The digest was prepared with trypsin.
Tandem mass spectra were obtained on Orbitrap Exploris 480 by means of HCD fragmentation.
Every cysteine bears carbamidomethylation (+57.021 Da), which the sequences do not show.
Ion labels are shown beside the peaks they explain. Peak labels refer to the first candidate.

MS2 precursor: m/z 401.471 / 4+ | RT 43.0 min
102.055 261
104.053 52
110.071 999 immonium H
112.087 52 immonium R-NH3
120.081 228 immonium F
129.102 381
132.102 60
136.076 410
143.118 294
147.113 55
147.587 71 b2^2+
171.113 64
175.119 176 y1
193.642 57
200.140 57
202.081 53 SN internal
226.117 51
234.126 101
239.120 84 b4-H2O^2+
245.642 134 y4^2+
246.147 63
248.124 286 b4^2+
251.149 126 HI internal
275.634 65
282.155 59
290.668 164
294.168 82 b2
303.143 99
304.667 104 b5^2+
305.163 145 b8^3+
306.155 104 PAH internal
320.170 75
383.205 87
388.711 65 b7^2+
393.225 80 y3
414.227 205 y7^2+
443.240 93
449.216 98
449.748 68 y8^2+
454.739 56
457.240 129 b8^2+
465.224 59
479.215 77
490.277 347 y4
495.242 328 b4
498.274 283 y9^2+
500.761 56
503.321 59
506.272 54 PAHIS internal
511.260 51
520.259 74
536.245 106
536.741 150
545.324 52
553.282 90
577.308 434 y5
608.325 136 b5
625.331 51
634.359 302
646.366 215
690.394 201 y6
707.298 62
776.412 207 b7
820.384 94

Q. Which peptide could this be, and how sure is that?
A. RHSNIPAHISPAFR (99%)